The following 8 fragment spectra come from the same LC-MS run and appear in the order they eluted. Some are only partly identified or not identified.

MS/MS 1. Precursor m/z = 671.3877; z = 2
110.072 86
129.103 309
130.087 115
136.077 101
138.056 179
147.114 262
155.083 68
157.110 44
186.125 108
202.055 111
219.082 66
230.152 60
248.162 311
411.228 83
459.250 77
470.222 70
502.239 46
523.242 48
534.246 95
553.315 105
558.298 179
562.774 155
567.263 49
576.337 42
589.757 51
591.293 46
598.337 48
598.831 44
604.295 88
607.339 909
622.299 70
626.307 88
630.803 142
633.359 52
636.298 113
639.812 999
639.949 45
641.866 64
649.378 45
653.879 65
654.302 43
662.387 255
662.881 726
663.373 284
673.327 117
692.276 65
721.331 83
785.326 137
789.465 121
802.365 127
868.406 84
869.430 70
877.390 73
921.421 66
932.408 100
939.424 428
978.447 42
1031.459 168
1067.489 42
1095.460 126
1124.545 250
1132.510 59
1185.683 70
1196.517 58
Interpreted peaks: 129.103 (y1-H2O) | 130.087 (y1-NH3) | 147.114 (y1) | 230.152 (y2-H2O) | 248.162 (y2) | 553.315 (b5) | 576.337 (y6) | 598.337 (b12^2) | 633.359 (y7) | 662.387 (precursor-H2O^2) | 662.881 (precursor-NH3^2) | 789.465 (y8) | 1185.683 (y12)
What it could be: {"RLAPDRGSGLATK": "90%"}
Protein: CRISPR-associated protein, Cmr3 (DEACI_0432, A0A8S0Y4A1); Location: 190-202; Organism: Acididesulfobacillus acetoxydans
Probably mixed in: AM[Oxidation]GKHEDFYTK, charge 2, m/z 671.81; its peaks: 219.082 (b2) | 411.228 (y3) | 558.298 (y4) | 673.327 (y5) | 785.326 (b7) | 802.365 (y6) | 939.424 (y7) | 1095.460 (b9) | 1124.545 (y9) | 1196.517 (b10)

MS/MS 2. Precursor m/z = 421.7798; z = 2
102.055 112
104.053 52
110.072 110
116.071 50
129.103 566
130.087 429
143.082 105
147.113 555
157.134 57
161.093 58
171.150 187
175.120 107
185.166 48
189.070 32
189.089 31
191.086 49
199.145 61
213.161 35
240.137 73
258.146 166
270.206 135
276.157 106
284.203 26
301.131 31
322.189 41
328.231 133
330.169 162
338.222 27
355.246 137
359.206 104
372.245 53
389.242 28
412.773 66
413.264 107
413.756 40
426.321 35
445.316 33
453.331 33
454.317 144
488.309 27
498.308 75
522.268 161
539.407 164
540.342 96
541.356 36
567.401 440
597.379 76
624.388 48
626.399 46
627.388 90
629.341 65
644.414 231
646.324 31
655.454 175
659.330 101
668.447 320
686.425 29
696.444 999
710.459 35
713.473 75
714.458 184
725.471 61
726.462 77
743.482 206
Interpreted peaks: 102.055 (imm. E) | 129.103 (y1-H2O) | 130.087 (y1-NH3) | 147.113 (y1) | 171.150 (a2) | 185.166 (int VL-CO) | 199.145 (b2) | 213.161 (int VL) | 258.146 (y2-H2O) | 276.157 (y2) | 284.203 (b5^2) | 338.222 (b3-NH3) | 355.246 (b3) | 372.245 (y6^2) | 389.242 (y3) | 412.773 (precursor-H2O^2) | 413.264 (precursor-NH3^2) | 426.321 (a4) | 454.317 (b4) | 488.309 (y4) | 498.308 (int RVLE) | 539.407 (a5) | 567.401 (b5) | 626.399 (y5-H2O) | 627.388 (y5-NH3) | 644.414 (y5) | 668.447 (a6) | 696.444 (b6) | 725.471 (y6-H2O) | 743.482 (y6)
What it could be: {"VVRVLEK": "99%"}
Protein: N-acyl-L-amino acid amidohydrolase (DEACI_0801, A0A8S0X6S2); Location: 358-364; Organism: Acididesulfobacillus acetoxydans
Probably mixed in: AIHYPSR, charge 2, m/z 422.23; its peaks: 175.120 (y1) | 322.189 (b3) | 359.206 (y3) | 522.268 (y4) | 659.330 (y5)

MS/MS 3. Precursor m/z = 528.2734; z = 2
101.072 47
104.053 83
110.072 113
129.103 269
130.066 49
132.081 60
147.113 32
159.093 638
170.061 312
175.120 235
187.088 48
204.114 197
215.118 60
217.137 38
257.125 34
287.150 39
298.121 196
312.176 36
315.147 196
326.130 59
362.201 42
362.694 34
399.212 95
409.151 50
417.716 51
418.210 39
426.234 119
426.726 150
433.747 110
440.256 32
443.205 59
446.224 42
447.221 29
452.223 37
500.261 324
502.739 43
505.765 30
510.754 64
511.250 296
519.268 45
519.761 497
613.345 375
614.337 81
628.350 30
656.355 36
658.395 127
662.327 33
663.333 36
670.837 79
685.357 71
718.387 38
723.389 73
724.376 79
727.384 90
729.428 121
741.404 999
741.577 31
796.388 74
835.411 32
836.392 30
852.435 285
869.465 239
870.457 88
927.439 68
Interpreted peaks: 101.072 (imm. Q) | 110.072 (imm. H) | 159.093 (imm. W) | 175.120 (y1) | 257.125 (int QQ) | 287.150 (a2) | 298.121 (b2-NH3) | 312.176 (y2) | 315.147 (b2) | 362.201 (y6-H2O^2) | 362.694 (y6-NH3^2) | 399.212 (y3) | 426.234 (y7-H2O^2) | 426.726 (y7-NH3^2) | 443.205 (b3) | 500.261 (y4) | 519.268 (precursor-H2O^2) | 519.761 (precursor-NH3^2) | 613.345 (y5) | 723.389 (y6-H2O) | 724.376 (y6-NH3) | 741.404 (y6) | 852.435 (y7-NH3) | 869.465 (y7)
What it could be: {"WQQLTSHR": "99%"}
Protein: NAD dependent epimerase/dehydratase family (DEACI_1122, A0A8S0W7B4); Location: 60-67; Organism: Acididesulfobacillus acetoxydans

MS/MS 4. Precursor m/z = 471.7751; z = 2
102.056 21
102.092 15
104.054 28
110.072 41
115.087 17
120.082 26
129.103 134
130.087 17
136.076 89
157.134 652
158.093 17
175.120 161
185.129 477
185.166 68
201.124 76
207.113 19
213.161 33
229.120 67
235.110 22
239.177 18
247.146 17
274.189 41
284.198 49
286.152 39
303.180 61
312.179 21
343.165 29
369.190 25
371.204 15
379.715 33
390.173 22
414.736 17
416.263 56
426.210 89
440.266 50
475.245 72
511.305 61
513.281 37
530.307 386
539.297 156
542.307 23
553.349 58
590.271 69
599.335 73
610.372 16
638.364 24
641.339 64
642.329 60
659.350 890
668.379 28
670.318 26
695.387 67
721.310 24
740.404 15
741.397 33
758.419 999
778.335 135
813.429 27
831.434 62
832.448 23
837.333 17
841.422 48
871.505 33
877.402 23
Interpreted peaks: 102.056 (imm. E) | 157.134 (a2) | 158.093 (y1-NH3) | 175.120 (y1) | 185.129 (b2) | 185.166 (int LV-CO) | 201.124 (int VE-CO) | 213.161 (int LV) | 229.120 (int VE) | 284.198 (b3) | 286.152 (y2-NH3) | 303.180 (y2) | 343.165 (int VEN) | 371.204 (y6-NH3^2) | 379.715 (y6^2) | 416.263 (y3) | 513.281 (y4-NH3) | 530.307 (y4) | 641.339 (y5-H2O) | 642.329 (y5-NH3) | 659.350 (y5) | 740.404 (y6-H2O) | 741.397 (y6-NH3) | 758.419 (y6) | 871.505 (y7)
What it could be: {"ALVENLQR": "99%"}
Protein: ParB-like nuclease domain protein (DEACI_0442, A0A8S0VVM7); Location: 111-118; Organism: Acididesulfobacillus acetoxydans
Probably mixed in: RPDGIVGMDYHR, charge 3, m/z 472.57; its peaks: 312.179 (y2) | 369.190 (b3) | 426.210 (b4) | 475.245 (y3) | 539.297 (b5) | 590.271 (y4) | 638.364 (b6) | 695.387 (b7) | 721.310 (y5) | 778.335 (y6) | 877.402 (y7)

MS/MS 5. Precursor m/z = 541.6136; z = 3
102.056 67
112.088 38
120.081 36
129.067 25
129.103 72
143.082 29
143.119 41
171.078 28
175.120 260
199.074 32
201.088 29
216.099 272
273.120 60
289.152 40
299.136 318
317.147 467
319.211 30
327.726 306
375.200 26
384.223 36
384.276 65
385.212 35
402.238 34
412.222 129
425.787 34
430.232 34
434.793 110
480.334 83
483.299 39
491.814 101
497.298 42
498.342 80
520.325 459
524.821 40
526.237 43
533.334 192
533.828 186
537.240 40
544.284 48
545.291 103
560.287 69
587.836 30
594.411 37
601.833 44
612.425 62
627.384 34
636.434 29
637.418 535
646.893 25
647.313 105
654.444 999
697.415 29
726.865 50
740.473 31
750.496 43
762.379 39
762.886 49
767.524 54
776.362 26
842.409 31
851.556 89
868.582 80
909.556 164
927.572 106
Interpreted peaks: 102.056 (imm. E) | 120.081 (imm. F) | 129.103 (y1-H2O) | 143.119 (a2) | 375.200 (b4) | 560.287 (y10^2) | 726.865 (y13^2) | 762.379 (y14^2) | 762.886 (y14^2 iso1)
What it could be: {"VAFGENPKGVYGEQK": "70%", "other": "30%"}
Probably mixed in: TNTIPLIRR, charge 2, m/z 542.34; its peaks: 175.120 (y1) | 216.099 (b2) | 317.147 (b3) | 430.232 (b4) | 654.444 (y5) | 767.524 (y6) | 909.556 (b8)

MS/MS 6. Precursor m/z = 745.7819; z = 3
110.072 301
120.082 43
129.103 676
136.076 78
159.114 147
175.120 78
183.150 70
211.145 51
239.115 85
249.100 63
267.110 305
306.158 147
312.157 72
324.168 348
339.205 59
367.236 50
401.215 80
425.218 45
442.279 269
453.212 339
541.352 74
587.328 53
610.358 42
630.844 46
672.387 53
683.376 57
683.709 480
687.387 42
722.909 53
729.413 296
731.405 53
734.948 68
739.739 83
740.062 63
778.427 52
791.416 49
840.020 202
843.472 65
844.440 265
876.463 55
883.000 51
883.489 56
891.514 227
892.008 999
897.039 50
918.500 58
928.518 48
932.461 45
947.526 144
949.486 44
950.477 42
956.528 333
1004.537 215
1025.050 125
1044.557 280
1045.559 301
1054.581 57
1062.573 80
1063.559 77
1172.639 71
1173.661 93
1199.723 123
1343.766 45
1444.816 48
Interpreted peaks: 129.103 (y1-H2O) | 312.157 (b3-H2O) | 734.948 (y14^2) | 840.020 (y16^2) | 897.039 (y17^2) | 1199.723 (y11) | 1444.816 (b14-NH3)
What it could be: {"ESILNPIGVLPISQQVKKGSK": "60%", "other": "40%"}
Probably mixed in: SVHEPLQTGLKSIDGMVPIGR, charge 3, m/z 745.41; its peaks: 175.120 (y1) | 324.168 (b3) | 442.279 (y4) | 453.212 (b4) | 672.387 (y6) | 729.413 (y7) | 844.440 (y8) | 1044.557 (y10) | 1172.639 (y11)

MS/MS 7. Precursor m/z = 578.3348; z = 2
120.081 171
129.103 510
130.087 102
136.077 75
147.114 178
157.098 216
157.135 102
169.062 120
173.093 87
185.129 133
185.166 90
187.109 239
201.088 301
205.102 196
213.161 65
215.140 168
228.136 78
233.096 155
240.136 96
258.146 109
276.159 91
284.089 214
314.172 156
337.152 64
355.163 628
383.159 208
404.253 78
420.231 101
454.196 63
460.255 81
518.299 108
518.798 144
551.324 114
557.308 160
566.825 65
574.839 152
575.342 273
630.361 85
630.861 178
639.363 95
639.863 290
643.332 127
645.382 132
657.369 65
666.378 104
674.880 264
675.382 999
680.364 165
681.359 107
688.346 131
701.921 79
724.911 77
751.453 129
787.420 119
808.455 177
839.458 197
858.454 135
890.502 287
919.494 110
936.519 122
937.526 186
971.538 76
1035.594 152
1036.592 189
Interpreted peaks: 157.135 (a2) | 185.129 (b2) | 460.255 (y4) | 557.308 (y5) | 688.346 (y6) | 787.420 (y7) | 858.454 (y8) | 971.538 (y9)
What it could be: {"AILAVMPDIGR": "90%"}
Protein: Nitroreductase (DEACI_1636, A0A8S0WY89); Location: 383-393; Organism: Acididesulfobacillus acetoxydans

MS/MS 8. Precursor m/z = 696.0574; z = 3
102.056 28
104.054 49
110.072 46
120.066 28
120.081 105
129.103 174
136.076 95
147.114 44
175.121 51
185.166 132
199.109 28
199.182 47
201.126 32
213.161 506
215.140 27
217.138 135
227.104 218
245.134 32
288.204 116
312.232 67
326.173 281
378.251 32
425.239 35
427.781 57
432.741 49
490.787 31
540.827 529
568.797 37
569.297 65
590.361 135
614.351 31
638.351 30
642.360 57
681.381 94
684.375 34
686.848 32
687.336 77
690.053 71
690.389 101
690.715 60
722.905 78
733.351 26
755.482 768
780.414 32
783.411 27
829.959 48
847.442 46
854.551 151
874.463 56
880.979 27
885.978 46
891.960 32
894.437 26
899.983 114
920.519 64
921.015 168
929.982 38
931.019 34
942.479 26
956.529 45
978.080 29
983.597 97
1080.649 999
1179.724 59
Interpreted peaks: 102.056 (imm. E) | 120.081 (imm. F) | 175.121 (y1) | 288.204 (y2) | 432.741 (y7^2) | 490.787 (b9^2) | 642.360 (b6) | 690.053 (precursor-H2O^3) | 690.389 (precursor-NH3^3) | 722.905 (y12^2) | 780.414 (y13^2) | 829.959 (y14^2) | 847.442 (y7-NH3) | 899.983 (b16^2) | 956.529 (b17^2)
What it could be: {"TGLRVDLPQLESFGRELR": "90%"}
Protein: DNA polymerase I (polA, A0A8S0WPX1); Location: 607-624; Organism: Acididesulfobacillus acetoxydans
Probably mixed in: VLVPEVPGLIVTR, charge 2, m/z 696.44; its peaks: 213.161 (b2) | 312.232 (b3) | 755.482 (y7) | 854.551 (y8) | 983.597 (y9) | 1080.649 (y10) | 1179.724 (y11)

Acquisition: This sample is of Acididesulfobacillus acetoxydans origin. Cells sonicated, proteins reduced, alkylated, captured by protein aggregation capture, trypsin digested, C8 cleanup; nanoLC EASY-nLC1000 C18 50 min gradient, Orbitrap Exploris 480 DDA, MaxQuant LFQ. Sample details: strain: DSM 29876; material: cells; medium: anoxic basal medium with glycerol and yeast extract; time: mid-exponential phase; treatment: sulfate as electron acceptor (20 mM sulfate). The digest was prepared with trypsin. Acquisition details: instrument Orbitrap Exploris 480, fragmentation HCD.